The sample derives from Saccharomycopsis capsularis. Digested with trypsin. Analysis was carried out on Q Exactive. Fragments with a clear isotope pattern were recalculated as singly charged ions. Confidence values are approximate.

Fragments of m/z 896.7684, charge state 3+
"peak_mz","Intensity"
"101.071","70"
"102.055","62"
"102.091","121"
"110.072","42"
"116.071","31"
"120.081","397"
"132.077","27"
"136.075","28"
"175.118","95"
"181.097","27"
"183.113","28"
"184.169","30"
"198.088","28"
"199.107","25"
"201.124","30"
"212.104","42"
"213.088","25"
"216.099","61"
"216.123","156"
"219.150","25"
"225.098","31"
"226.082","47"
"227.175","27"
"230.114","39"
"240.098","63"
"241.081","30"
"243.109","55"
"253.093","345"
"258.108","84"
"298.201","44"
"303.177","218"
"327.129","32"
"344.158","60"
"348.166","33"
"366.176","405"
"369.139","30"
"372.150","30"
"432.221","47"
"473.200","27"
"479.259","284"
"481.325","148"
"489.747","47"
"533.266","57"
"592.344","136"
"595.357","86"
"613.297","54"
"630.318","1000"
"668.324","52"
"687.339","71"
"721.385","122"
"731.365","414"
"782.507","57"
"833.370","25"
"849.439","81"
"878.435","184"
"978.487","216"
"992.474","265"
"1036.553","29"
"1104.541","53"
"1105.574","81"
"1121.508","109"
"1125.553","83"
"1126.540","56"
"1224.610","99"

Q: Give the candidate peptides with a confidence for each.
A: DHLLIEQEFVTNQENFTPTEQR
How sure: 99%

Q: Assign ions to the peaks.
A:
  101.071 imm(Q)
  102.055 imm(E)
  110.072 imm(H)
  120.081 imm(F)
  175.118 y1
  181.097 internal-TP-H2O
  183.113 internal-VT-H2O
  198.088 internal-TN-H2O
  199.107 internal-TP
  201.124 internal-VT
  216.099 internal-TN
  225.098 a2
  227.175 internal-LL
  230.114 internal-EQ-CO
  240.098 internal-EQ-H2O
  243.109 internal-NQ
  253.093 b2
  258.108 internal-EQ
  303.177 y2
  348.166 b3-H2O
  366.176 b3
  372.150 internal-NQE
  432.221 y3
  473.200 internal-TNQE
  479.259 b4
  489.747 b8(2+)
  533.266 y4
  592.344 b5
  613.297 y5-NH3
  630.318 y5
  721.385 b6
  731.365 y6
  849.439 b7
  878.435 y7
  978.487 b8
  992.474 y8
  1121.508 y9
  1125.553 b9
  1224.610 b10

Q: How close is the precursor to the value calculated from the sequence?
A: Referenced to the computed m/z of 896.7682, the error is +0.2 ppm.